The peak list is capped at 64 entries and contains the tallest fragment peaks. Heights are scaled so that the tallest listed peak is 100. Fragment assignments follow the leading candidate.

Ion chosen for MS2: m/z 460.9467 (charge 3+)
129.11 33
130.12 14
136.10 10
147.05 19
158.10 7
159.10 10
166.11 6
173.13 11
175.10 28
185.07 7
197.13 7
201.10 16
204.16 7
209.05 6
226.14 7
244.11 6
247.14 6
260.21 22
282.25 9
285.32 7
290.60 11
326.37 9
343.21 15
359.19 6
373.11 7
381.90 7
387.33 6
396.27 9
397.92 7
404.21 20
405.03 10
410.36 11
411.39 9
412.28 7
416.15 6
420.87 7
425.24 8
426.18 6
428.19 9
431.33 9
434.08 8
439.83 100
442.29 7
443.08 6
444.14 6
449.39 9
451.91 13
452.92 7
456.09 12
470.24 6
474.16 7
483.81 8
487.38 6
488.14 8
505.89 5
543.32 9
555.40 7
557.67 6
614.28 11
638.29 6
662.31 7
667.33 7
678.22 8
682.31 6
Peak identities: none made
Candidate peptides: not identified
Observed mass: 1379.818 Da

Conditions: Organism(s): Mus musculus. Recorded for this sample: material: endothelial cells. The data come from Orbitrap Fusion Lumos. Fragment m/z values are accurate only to about 0.5.